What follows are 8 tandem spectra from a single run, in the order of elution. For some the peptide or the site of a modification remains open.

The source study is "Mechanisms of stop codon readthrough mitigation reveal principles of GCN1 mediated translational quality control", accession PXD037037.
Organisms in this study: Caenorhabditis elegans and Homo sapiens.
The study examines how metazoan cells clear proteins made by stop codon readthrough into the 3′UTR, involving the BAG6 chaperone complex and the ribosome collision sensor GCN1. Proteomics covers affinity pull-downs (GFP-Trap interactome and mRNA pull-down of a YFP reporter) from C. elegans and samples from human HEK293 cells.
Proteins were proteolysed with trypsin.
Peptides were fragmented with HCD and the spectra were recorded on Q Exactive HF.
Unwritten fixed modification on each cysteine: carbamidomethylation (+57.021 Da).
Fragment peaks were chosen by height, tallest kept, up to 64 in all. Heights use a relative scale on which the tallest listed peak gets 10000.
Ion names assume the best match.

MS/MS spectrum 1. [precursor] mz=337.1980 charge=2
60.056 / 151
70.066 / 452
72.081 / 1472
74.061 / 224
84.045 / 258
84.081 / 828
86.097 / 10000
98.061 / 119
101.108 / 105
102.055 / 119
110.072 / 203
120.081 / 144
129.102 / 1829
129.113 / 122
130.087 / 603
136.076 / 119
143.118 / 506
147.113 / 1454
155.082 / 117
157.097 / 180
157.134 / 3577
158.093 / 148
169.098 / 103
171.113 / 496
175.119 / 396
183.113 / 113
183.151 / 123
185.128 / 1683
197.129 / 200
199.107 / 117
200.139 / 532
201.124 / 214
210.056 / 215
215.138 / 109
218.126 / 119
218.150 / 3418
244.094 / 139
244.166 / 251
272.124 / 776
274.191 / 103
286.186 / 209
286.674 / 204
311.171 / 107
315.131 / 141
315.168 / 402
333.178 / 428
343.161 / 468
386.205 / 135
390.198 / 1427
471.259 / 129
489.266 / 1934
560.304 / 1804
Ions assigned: y1 +K at 147.113, y2 +A at 218.150, y3 +D at 333.178, y4 +G at 390.198, y5 +V at 489.266, y6 +A at 560.304, b2 +LA at 185.128, y1-H2O at 129.102, y1-NH3 at 130.087, y2-H2O at 200.139, y2-NH3 at 201.124, y3-H2O at 315.168, y5-H2O at 471.259, a2 at 157.134, int(AV-CO) at 143.118, int(VG) at 157.097, int(AV) at 171.113, int(GDA) at 244.094, int(VGD) at 272.124, int(AVGD) at 343.161, imm V at 72.081, imm K-NH3 at 84.081, imm L/I at 86.097, imm K at 101.108
Proposed peptide: LAVGDAK
Est. probability: 95%
Precursor error: +1.2 ppm

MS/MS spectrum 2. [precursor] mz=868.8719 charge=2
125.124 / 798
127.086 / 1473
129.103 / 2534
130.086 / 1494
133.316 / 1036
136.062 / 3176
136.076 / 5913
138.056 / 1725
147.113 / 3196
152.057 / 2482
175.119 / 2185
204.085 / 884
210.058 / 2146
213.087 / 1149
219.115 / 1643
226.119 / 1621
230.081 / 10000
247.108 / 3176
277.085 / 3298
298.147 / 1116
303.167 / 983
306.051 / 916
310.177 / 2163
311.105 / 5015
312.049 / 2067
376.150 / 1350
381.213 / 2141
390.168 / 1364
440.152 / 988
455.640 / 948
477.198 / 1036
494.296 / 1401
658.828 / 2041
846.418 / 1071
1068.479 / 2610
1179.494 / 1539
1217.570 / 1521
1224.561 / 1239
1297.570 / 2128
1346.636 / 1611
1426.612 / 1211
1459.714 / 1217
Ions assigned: y1 +K at 147.113, y2 +Y at 310.177, y3 +A at 381.213, y4 +I at 494.296, y9 at 1068.479, y11 +TQ at 1297.570, y12 +E at 1426.612, b2 +YM[Oxidation] at 311.105, b3 +E at 440.152, y1-H2O at 129.103, y1-NH3 at 130.086, y10-NH3 at 1179.494, b2-CH4SO at 247.108, b3-CH4SO at 376.150, b4-CH4SO at 477.198, imm Y at 136.076
Proposed peptide: YM[Oxidation]ETQSEDDQIAYK
Est. probability: 95%
Precursor error: +2.6 ppm

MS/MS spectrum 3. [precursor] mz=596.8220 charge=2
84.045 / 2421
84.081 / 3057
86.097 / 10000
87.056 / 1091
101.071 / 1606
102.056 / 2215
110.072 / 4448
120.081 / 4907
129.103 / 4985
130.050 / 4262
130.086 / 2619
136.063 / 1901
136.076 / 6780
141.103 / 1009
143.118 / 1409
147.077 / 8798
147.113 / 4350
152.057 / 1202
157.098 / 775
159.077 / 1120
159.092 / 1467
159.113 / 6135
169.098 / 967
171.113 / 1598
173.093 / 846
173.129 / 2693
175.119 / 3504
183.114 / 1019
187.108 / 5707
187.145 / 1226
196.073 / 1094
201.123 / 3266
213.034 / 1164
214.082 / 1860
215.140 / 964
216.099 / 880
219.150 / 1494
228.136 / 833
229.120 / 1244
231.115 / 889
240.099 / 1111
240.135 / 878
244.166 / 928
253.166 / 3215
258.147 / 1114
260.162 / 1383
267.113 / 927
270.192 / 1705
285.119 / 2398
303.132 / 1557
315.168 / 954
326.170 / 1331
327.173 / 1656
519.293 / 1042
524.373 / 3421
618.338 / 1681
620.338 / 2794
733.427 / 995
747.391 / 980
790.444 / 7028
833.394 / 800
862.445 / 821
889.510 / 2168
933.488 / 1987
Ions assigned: y1 +R at 175.119, y5 at 519.293, y6 +T at 620.338, y7 +L at 733.427, y8 +G at 790.444, y9 +V at 889.510, b4 at 303.132, b3-H2O at 214.082, b4-H2O at 285.119, int(AVG) at 228.136, int(SAV-H2O) at 240.135, int(SAV) at 258.147, int(SAVG) at 315.168, imm L/I at 86.097
Proposed peptide: GSSAVGLTASVSR selected as M+1
Est. probability: 90%

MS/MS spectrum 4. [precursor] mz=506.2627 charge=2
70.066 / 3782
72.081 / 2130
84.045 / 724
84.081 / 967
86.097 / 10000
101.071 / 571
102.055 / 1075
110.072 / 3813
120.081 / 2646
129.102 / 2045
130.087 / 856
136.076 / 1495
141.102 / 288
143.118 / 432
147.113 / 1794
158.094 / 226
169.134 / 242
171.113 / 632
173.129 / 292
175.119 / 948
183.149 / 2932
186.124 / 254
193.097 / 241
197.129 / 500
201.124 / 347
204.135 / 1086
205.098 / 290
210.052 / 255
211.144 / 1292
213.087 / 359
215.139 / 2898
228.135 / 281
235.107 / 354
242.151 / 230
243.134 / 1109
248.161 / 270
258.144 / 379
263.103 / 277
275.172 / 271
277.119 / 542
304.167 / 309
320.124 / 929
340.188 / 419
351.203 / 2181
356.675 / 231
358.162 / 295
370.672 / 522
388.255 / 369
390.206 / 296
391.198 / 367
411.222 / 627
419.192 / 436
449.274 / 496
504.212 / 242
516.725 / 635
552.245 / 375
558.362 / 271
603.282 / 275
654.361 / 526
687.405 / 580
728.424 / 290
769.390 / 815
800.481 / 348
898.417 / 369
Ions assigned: y1 +K at 147.113, y2 +G at 204.135, y3 +F at 351.203, y6 +FGV at 654.361, y7 +D at 769.390, b2 +LE at 243.134, b3 +D at 358.162, y1-H2O at 129.102, y1-NH3 at 130.087, y2-H2O at 186.124, a2 at 215.139, int(FG) at 205.098, int(DF-CO) at 235.107, int(DF) at 263.103, int(FGV) at 304.167, int(DFG) at 320.124, int(DFGV) at 419.192, imm V at 72.081, imm E-H2O at 84.045, imm K-NH3 at 84.081, imm L/I at 86.097, imm E at 102.055, imm F at 120.081
Proposed peptide: LEDFGVFGK
Est. probability: 85%
Not ruled out: something unlisted 15%
Precursor error: +3.5 ppm

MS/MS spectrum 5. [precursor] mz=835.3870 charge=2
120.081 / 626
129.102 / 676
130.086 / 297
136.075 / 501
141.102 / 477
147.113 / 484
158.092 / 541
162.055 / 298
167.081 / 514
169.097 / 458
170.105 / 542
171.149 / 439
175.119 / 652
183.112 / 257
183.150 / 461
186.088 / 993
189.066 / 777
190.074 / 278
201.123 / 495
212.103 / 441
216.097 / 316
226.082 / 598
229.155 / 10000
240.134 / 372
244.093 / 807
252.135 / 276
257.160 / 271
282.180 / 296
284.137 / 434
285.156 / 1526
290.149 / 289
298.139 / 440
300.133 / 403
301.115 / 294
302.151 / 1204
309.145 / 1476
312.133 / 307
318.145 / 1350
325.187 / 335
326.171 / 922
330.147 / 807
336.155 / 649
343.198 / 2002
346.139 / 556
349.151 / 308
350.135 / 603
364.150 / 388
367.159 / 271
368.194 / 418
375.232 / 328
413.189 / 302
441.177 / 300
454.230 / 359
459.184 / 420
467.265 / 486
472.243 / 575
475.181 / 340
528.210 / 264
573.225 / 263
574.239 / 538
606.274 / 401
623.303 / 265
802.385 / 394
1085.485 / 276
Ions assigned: nothing assigned
Proposed peptide: not identified

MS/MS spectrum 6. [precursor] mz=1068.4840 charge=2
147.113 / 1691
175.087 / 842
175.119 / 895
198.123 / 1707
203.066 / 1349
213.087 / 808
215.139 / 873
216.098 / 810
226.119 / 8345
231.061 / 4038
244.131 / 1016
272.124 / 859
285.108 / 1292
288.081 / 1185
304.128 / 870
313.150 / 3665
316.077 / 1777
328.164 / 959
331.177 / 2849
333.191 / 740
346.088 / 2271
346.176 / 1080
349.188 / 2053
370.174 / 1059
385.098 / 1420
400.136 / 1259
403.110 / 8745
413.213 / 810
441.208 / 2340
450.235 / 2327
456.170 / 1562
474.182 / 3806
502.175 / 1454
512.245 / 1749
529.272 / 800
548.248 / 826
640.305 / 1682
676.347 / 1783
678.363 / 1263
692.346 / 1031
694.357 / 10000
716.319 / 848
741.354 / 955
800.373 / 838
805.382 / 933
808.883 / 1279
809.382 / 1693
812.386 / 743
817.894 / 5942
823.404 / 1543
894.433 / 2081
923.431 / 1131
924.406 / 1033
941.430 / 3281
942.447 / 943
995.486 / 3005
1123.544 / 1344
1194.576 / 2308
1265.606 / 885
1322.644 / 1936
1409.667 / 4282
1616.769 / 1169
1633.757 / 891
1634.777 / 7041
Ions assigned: nothing assigned
Proposed peptide: no reliable match

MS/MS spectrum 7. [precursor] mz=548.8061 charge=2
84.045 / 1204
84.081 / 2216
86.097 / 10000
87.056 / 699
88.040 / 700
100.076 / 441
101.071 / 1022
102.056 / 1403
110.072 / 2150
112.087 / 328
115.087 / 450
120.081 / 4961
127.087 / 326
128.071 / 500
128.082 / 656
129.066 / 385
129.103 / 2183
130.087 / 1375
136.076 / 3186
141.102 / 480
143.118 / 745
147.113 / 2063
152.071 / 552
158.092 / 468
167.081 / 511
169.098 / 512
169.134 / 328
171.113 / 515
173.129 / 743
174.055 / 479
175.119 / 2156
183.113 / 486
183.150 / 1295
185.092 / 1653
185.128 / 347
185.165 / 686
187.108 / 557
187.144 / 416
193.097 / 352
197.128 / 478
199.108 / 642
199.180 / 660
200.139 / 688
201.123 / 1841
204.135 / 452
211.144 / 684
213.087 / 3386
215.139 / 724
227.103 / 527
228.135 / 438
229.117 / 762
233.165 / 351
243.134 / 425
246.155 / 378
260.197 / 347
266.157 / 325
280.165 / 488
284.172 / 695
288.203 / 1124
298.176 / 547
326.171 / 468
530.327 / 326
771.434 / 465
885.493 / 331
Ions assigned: nothing assigned
Proposed peptide: no peptide assigned

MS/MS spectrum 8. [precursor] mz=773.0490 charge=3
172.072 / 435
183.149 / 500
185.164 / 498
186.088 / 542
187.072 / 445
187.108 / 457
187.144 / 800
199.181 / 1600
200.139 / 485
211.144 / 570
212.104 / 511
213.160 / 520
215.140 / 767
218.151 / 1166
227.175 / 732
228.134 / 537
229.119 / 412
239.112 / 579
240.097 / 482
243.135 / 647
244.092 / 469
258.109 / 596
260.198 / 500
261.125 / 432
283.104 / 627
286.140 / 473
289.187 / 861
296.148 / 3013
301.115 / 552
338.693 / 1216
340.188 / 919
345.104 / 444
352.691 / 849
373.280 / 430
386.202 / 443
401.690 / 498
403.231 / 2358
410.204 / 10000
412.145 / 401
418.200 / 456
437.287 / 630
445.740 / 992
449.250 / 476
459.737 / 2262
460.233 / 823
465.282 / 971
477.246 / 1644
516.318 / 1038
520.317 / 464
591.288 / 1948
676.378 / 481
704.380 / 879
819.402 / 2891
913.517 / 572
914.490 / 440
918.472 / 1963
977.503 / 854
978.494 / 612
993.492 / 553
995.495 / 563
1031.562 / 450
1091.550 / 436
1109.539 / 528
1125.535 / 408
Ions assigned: nothing assigned
Proposed peptide: unidentified